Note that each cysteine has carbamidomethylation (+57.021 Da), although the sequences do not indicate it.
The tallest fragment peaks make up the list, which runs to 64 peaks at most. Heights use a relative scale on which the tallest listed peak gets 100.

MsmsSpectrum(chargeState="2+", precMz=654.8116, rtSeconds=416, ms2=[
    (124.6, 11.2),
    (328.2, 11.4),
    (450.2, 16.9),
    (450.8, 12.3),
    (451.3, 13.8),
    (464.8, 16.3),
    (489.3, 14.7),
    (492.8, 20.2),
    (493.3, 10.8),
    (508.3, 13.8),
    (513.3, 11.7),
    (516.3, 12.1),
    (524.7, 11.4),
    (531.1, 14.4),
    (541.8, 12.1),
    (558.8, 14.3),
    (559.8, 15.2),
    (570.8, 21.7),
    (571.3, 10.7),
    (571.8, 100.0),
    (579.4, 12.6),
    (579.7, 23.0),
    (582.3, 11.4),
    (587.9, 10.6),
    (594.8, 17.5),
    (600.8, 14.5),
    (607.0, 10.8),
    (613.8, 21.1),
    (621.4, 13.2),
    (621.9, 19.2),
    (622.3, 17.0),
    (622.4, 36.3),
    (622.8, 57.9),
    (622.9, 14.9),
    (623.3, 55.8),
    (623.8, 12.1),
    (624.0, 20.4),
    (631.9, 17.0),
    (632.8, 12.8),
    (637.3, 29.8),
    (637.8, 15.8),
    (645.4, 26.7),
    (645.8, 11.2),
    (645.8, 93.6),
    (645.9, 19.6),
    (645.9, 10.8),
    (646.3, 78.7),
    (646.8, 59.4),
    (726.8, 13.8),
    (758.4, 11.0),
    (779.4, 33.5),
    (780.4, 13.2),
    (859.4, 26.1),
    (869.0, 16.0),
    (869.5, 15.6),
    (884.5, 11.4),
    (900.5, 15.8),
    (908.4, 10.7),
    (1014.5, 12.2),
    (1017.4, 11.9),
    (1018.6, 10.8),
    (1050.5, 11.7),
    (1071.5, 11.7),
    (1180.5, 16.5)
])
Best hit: KGTNESLERQM[Oxidation] (confidence 99%)
Molecular formula: C51H89N17O21S | Calculated mass: 1307.6140 Da | Bonds covered: 5 of 10 | Specificity: one end was not made by the enzyme | Order not shown by the fragments: G2-N4, S6-L7, R9-M11
Fragment matches: 450.2 y3; 513.3 b5-NH3; 579.4 y4; 645.8 precursor-H2O++; 779.4 y6; 780.4 y6 iso1; 859.4 b8; 908.4 y7; 1180.5 y10

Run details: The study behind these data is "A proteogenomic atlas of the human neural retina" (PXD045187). The sample was obtained from Homo sapiens. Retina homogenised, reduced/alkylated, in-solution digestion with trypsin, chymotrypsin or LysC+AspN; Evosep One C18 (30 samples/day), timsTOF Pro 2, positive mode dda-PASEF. Conditions of this sample: material: neural retina; clinical group: healthy (no visual impairment). Protease used: chymotrypsin. MS instrument: timsTOF Pro 2. Fragment m/z values are accurate only to about 0.5.